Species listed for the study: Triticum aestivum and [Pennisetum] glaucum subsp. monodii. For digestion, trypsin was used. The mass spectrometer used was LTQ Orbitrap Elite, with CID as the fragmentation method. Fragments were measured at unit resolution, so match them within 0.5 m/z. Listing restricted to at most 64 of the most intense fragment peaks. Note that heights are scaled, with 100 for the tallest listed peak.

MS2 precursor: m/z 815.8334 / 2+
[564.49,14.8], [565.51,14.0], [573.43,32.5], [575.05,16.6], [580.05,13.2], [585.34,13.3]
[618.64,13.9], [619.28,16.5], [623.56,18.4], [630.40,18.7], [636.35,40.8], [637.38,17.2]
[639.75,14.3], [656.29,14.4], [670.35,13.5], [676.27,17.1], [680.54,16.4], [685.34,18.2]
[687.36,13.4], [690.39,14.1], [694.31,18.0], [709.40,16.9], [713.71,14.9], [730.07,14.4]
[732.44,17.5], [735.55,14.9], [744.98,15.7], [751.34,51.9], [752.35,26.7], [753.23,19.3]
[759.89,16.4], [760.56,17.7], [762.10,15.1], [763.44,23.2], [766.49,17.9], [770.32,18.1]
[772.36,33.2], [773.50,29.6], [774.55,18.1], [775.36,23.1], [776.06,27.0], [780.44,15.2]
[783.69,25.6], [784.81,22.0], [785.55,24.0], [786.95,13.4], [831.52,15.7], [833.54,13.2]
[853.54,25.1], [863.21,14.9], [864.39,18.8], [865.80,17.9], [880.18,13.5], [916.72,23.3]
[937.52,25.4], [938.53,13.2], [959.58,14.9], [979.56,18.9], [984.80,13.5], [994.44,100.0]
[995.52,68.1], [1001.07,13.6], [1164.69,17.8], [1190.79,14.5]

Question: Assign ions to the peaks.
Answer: y8 at 994.44, y6 at 751.34, y5 at 636.35, y6 13C at 752.35, y7 at 937.52, b7 at 694.31, y10 at 1164.69, b6-H2O or y5-NH3 at 619.28, y7 13C at 938.53

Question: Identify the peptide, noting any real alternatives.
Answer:
- GFDM[Oxidation]GIGWDANM[Oxidation]ER [99%]

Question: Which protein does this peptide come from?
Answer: Uncharacterized protein (LOC123141852, W5GZ84, Triticum aestivum), residues 152 to 165 (shared; other genes: 2).

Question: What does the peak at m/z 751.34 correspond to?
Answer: Ion y6 is the peak at m/z 751.34: the last 6 residues (DANMER), charge 1+.

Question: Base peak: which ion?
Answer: The identity of the m/z 994.44 peak is y8: the last 8 residues (GWDANMER), charge 1+.